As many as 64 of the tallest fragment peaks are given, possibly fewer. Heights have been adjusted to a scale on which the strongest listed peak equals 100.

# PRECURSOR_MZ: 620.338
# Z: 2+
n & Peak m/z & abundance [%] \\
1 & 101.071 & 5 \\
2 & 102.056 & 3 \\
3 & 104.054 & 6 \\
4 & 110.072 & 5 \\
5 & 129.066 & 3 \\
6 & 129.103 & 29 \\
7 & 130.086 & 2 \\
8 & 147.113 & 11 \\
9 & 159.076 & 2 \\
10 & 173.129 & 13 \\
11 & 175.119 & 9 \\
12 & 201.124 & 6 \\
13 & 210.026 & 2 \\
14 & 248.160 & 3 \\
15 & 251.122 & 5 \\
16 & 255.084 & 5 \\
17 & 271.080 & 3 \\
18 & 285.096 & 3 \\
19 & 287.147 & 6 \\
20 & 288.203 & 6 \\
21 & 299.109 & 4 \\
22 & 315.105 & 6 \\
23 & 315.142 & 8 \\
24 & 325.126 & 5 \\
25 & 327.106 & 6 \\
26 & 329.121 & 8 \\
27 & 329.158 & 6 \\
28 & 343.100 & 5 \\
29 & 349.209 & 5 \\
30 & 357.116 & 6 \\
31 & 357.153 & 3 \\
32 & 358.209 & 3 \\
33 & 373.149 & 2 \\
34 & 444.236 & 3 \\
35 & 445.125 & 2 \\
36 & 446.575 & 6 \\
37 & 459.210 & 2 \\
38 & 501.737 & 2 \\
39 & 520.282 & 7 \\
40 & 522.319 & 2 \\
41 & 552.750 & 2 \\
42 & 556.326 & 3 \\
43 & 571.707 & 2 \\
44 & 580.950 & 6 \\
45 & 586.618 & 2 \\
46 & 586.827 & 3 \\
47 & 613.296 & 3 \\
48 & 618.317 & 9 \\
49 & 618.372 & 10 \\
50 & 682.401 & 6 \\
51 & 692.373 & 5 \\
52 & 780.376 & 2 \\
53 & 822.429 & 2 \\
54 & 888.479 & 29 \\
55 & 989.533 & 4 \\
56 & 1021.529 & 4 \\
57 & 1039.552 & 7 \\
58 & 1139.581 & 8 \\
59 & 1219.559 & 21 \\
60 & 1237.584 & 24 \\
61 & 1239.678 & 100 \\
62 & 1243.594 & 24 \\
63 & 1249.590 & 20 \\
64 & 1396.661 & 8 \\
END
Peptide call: SIEEVHKEIR
Probability: 0.90
Chemical formula: C53H90N16O18 | Calculated monoisotopic mass: 1238.6619 Da | Share of listed intensity explained: 32% | Bonds covered: 5 of 9 | Protein: Thymidylate kinase (Dtymk, P97930) | Organism: Mus musculus | Neutral mass: 1238.661 Da | Order not shown by the fragments: S1-I2, H6-E8
Peak labels:
  1239.678 precursor
  173.129 a2
  175.119 y1
  1039.552 y8
  520.282 y8^2+
  288.203 y2
  201.124 b2
  682.401 y5
  110.072 imm. H
  102.056 imm. E
  459.210 b4

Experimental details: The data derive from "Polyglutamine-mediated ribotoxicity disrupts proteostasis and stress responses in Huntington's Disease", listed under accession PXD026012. The study covers Homo sapiens and Mus musculus. Recorded for this sample: method: HCD, Orbitrap MS/MS peak list (MaxQuant). Digest: trypsin. Charge deconvolution was applied to those fragments whose charge was readable.